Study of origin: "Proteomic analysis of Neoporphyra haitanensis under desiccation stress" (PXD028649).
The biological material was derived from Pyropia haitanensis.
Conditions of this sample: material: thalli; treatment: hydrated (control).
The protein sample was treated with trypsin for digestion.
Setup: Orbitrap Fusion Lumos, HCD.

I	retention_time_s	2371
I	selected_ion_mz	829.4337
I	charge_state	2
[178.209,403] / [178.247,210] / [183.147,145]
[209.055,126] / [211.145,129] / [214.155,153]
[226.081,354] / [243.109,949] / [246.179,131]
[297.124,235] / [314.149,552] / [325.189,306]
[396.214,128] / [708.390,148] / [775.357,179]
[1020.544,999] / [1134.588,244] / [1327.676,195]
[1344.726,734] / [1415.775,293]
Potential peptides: {"NQAPLNPTNTVFDVK": "90%"}
Modified residues: none
Chemical formula: C73H116N20O24
Monoisotopic mass: 1656.8471 Da
Matched peaks: internal PL (211.145), b2-NH3 (226.081), b2 (243.109), y2 (246.179), b3-NH3 (297.124), b3 (314.149), internal PLN (325.189), y6 (708.390), y9 (1020.544), y10 (1134.588), y12-NH3 (1327.676), y12 (1344.726), y13 (1415.775)